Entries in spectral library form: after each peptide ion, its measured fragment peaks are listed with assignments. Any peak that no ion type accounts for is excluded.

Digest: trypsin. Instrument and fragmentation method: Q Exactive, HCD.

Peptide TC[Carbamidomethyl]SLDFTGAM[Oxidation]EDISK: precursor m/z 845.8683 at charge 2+
```text
moz: 120.081; h: 13.5; annotation: imm. F
moz: 129.103; h: 9.7; annotation: y1-H2O+
moz: 147.113; h: 12.2; annotation: y1+
moz: 234.091; h: 34.9; annotation: a2+
moz: 234.146; h: 38.8; annotation: y2+
moz: 262.086; h: 100.0; annotation: b2+
moz: 331.107; h: 49.2; annotation: b3-H2O+
moz: 349.117; h: 62.8; annotation: b3+
moz: 444.193; h: 14.0; annotation: b4-H2O+
moz: 738.333; h: 10.2; annotation: y6+
moz: 802.393; h: 24.4; annotation: y8-CH4SO+
moz: 809.370; h: 12.5; annotation: y7+
moz: 866.397; h: 70.4; annotation: y8+
moz: 903.448; h: 26.4; annotation: y9-CH4SO+
moz: 967.440; h: 93.8; annotation: y9+
moz: 1114.509; h: 69.2; annotation: y10+
moz: 1165.543; h: 39.0; annotation: y11-CH4SO+
moz: 1229.539; h: 76.3; annotation: y11+
moz: 1342.625; h: 23.0; annotation: y12+
moz: 1365.655; h: 44.3; annotation: y13-CH4SO+
moz: 1411.653; h: 9.5; annotation: y13-H2O+
moz: 1429.651; h: 56.0; annotation: y13+
```
Match probability: 0.99

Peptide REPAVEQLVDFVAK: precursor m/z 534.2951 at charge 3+
```text
moz: 101.071; h: 17.9; annotation: imm. Q
moz: 102.056; h: 37.5; annotation: imm. E
moz: 120.081; h: 14.1; annotation: imm. F
moz: 129.102; h: 7.8; annotation: y1-H2O+
moz: 130.087; h: 5.5; annotation: y1-NH3+
moz: 147.113; h: 12.7; annotation: y1+
moz: 185.165; h: 4.8; annotation: LV-CO internal
moz: 200.141; h: 2.3; annotation: y2-H2O+
moz: 201.124; h: 4.7; annotation: y2-NH3+
moz: 213.160; h: 2.2; annotation: LV internal
moz: 215.103; h: 2.1; annotation: VD internal
moz: 218.150; h: 23.7; annotation: y2+
moz: 229.119; h: 5.0; annotation: VE internal
moz: 240.098; h: 20.2; annotation: EQ-H2O internal
moz: 258.108; h: 8.1; annotation: EQ internal
moz: 263.104; h: 6.4; annotation: DF internal
moz: 277.159; h: 4.6; annotation: b5++
moz: 286.152; h: 8.5; annotation: b2+
moz: 317.218; h: 10.0; annotation: y3+
moz: 328.188; h: 6.2; annotation: LVD internal
moz: 341.681; h: 12.6; annotation: b6++
moz: 362.171; h: 20.7; annotation: VDF internal
moz: 383.205; h: 4.8; annotation: b3+
moz: 426.245; h: 12.6; annotation: a4+
moz: 433.209; h: 5.4; annotation: DFVA internal
moz: 451.260; h: 8.9; annotation: y8-H2O++
moz: 454.242; h: 91.0; annotation: b4+
moz: 461.240; h: 4.3; annotation: VDFV internal
moz: 464.289; h: 19.8; annotation: y4+
moz: 475.254; h: 5.3; annotation: LVDF internal
moz: 525.316; h: 33.9; annotation: a5+
moz: 553.310; h: 100.0; annotation: b5+
moz: 579.315; h: 39.0; annotation: y5+
moz: 654.360; h: 10.1; annotation: a6+
moz: 678.384; h: 60.7; annotation: y6+
moz: 682.353; h: 52.2; annotation: b6+
moz: 791.466; h: 39.0; annotation: y7+
moz: 810.410; h: 51.7; annotation: b7+
moz: 895.502; h: 4.5; annotation: a8+
moz: 902.502; h: 14.7; annotation: y8-NH3+
moz: 919.523; h: 11.6; annotation: y8+
moz: 923.502; h: 8.7; annotation: b8+
moz: 1048.565; h: 5.5; annotation: y9+
```
Match probability: 0.99

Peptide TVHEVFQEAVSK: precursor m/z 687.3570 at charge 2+
```text
moz: 110.072; h: 40.6; annotation: imm. H
moz: 129.103; h: 29.5; annotation: y1-H2O+
moz: 130.087; h: 16.0; annotation: y1-NH3+
moz: 147.113; h: 33.8; annotation: y1+
moz: 173.129; h: 24.1; annotation: a2+
moz: 183.113; h: 53.7; annotation: b2-H2O+
moz: 201.124; h: 24.7; annotation: b2+
moz: 234.145; h: 34.1; annotation: y2+
moz: 338.184; h: 20.8; annotation: b3+
moz: 467.228; h: 22.0; annotation: b4+
moz: 587.300; h: 100.0; annotation: y10++
moz: 808.417; h: 19.7; annotation: y7+
moz: 907.486; h: 21.4; annotation: y8+
moz: 1036.535; h: 29.3; annotation: y9+
```
Match probability: 0.99

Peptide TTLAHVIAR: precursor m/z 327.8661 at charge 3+
```text
moz: 110.072; h: 91.9; annotation: imm. H
moz: 112.087; h: 9.9; annotation: imm. R-NH3
moz: 158.093; h: 10.9; annotation: y1-NH3+
moz: 175.120; h: 100.0; annotation: y1+
moz: 246.156; h: 10.2; annotation: y2+
moz: 298.188; h: 69.8; annotation: y5++
moz: 322.188; h: 11.3; annotation: prec-NH3+++
moz: 333.706; h: 41.9; annotation: y6++
moz: 359.241; h: 45.0; annotation: y3+
moz: 390.250; h: 14.0; annotation: y7++
moz: 458.309; h: 59.4; annotation: y4+
moz: 595.371; h: 26.2; annotation: y5+
moz: 666.403; h: 29.6; annotation: y6+
```
Match probability: 0.99

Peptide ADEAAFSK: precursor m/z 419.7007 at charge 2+
```text
moz: 102.055; h: 59.8; annotation: imm. E
moz: 120.081; h: 67.2; annotation: imm. F
moz: 129.103; h: 76.9; annotation: y1-H2O+
moz: 130.087; h: 51.5; annotation: y1-NH3+
moz: 147.113; h: 96.0; annotation: y1+
moz: 159.077; h: 75.9; annotation: a2+
moz: 169.061; h: 14.7; annotation: b2-H2O+
moz: 187.072; h: 84.7; annotation: b2+
moz: 216.136; h: 19.0; annotation: y2-H2O+
moz: 234.146; h: 100.0; annotation: y2+
moz: 272.125; h: 18.9; annotation: EAA internal
moz: 298.104; h: 17.6; annotation: b3-H2O+
moz: 316.115; h: 31.3; annotation: b3+
moz: 363.201; h: 15.2; annotation: y3-H2O+
moz: 381.213; h: 55.1; annotation: y3+
moz: 452.252; h: 57.2; annotation: y4+
moz: 506.262; h: 20.6; annotation: y5-NH3+
moz: 523.290; h: 71.5; annotation: y5+
moz: 635.309; h: 21.4; annotation: y6-NH3+
moz: 652.331; h: 73.0; annotation: y6+
moz: 767.361; h: 63.8; annotation: y7+
```
Match probability: 0.99